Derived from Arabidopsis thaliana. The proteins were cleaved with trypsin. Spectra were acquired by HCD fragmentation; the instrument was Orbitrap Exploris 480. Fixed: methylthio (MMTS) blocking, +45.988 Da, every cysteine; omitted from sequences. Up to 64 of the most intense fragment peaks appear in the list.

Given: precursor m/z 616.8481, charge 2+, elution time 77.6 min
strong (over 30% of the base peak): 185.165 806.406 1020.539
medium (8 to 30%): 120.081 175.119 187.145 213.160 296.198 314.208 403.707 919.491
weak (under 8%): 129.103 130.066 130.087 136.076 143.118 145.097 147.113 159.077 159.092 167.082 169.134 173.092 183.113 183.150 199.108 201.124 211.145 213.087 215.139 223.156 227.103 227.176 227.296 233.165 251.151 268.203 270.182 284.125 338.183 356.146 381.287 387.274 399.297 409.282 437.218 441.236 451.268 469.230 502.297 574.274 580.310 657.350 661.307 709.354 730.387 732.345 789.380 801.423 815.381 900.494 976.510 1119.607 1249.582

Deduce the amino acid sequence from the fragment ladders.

Given a precursor m/z of 616.8481 and a charge of 2+, the neutral mass equals 1231.682 Da.

Stepping through the y ions from the C-terminus, beginning from water plus a proton (19.018):
y1 175.119: +156.101 = R
y2 338.183: +163.064 = Y
y3 451.268: +113.085 = L/I
y4 580.310: +129.042 = E
y5 709.354: +129.044 = E
y6 806.406: +97.052 = P
y7 919.491: +113.085 = L/I
y8 1020.539: +101.048 = T
y9 1119.607: +99.068 = V
MH+ - last y ion: 113.08 = L/I

The b ions, taken from the N-terminus, build up from a proton (1.007):
b2 213.160: +212.153 = a gap, perhaps L/I + V
b3 314.208: +101.048 = T

With a calculated mass of 1231.681 Da, LVTIPEEIYR is the matched peptide. The steps do not tell L from I, so the letters chosen there are not shown by the ladders.

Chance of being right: 0.99
Interpreted peaks: 136.076 = imm(Y), 175.119 = y1, 183.113 = int VT-H2O, 183.150 = int IP-CO, 185.165 = a2, 187.145 = int TI-CO, 199.108 = int PE-CO, 201.124 = int VT, 211.145 = int IP, 213.160 = b2, 215.139 = int TI, 227.103 = int PE, 296.198 = b3-H2O, 314.208 = b3, 338.183 = y2, 356.146 = int PEE, 403.707 = y6^2+, 409.282 = b4-H2O, 441.236 = int TIPE, 451.268 = y3, 469.230 = int IPEE, 580.310 = y4, 709.354 = y5, 789.380 = y6-NH3, 806.406 = y6, 919.491 = y7, 1020.539 = y8, 1119.607 = y9